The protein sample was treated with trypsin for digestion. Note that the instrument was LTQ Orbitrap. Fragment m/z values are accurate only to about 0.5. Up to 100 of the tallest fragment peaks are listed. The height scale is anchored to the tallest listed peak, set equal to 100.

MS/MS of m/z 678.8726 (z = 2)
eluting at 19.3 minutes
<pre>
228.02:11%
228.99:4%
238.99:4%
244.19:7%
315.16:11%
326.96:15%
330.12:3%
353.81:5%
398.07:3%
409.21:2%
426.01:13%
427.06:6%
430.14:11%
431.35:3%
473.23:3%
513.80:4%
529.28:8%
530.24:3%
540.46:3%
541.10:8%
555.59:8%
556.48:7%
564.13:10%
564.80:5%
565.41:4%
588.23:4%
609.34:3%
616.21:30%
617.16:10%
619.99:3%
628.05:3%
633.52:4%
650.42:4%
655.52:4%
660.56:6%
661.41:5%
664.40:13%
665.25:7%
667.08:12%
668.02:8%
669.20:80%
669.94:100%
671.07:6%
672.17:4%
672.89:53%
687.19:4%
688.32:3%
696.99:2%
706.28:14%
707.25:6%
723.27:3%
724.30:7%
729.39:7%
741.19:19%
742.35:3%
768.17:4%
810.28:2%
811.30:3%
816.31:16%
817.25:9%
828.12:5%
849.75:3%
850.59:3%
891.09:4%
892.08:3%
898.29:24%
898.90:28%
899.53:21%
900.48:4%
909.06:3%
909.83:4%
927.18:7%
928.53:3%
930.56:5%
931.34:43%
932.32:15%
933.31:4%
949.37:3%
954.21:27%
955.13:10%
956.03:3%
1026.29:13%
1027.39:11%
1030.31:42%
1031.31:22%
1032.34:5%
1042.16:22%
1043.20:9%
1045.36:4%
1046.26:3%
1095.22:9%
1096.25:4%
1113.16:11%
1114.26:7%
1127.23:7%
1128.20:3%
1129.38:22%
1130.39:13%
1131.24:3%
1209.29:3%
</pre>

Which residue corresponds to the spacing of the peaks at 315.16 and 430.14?
The step is 114.98; aspartate (D) has residue mass 115.03 and matches it.

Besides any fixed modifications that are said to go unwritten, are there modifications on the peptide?
No modification to report.

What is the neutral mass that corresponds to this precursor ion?
1355.731 Da [(m/z − 1.00728) × 2].

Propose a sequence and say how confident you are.
#1 INVVDSLSVDAPK - confident, 99%

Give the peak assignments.
669.94 → prec-18^2+
931.34 → y9
1030.31 → y10
616.21 → y6
1129.38 → y11
1031.31 → y10 isotope
1042.16 → b10
741.19 → b7
816.31 → y8
932.32 → y9 isotope
326.96 → b3
426.01 → b4
1130.39 → y11 isotope
1113.16 → b11
430.14 → y4
315.16 → y3
228.02 → b2
617.16 → y6 isotope
1095.22 → b11-18
817.25 → y8 isotope
1043.20 → b10 isotope
541.10 → b5
529.28 → y5
927.18 → b9
1114.26 → b11 isotope
828.12 → b8
398.07 → a4
628.05 → b6
742.35 → b7 isotope
811.30 → b8-17
530.24 → y5 isotope
723.27 → b7-18
810.28 → b8-18